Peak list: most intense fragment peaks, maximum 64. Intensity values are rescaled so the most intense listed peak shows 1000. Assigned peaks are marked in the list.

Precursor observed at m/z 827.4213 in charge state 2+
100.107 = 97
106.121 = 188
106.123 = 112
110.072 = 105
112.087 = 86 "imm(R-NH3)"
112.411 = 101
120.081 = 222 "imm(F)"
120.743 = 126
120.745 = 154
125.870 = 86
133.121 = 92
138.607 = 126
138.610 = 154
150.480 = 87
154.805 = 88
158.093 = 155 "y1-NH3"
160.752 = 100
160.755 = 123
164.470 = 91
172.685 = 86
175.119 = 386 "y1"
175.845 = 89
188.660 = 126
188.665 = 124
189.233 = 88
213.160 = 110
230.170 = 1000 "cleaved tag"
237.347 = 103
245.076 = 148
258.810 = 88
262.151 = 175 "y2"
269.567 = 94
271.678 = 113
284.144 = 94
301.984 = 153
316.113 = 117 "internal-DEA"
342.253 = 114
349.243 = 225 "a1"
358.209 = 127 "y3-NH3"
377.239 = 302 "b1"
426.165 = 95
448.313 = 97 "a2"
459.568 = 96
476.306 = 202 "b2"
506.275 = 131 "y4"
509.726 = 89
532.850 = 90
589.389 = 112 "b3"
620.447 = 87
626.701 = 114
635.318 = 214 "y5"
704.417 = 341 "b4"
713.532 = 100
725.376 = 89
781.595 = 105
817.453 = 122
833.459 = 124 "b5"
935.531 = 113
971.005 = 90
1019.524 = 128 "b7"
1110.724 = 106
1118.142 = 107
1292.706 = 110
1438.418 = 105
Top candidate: (tmt)-FVLDEADEMLSR (99%)
Modified residues: a TMT 6/10/11-plex tag on the N-terminus
Elemental formula: C69[13C]4H117N16[15N]O24S
Calculated monoisotopic mass: 1652.8283 Da
Precursor error: -0.1 ppm
Matched intensity: 45%
Bonds covered: 9 of 11
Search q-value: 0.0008
Cleavage: one end was not made by the enzyme

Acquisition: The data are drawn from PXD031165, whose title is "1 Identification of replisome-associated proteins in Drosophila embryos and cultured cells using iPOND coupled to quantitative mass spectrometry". The material is from Drosophila melanogaster. Experimental condition: material: whole embryos; time: 3-5 h after egg laying (post-MZT); extract: iPOND streptavidin pull-down of EdU-labelled nascent chromatin; multiplexed conditions: EdU pulse and thymidine chase replicates. The sample was digested using trypsin. Fragment ions were generated by HCD.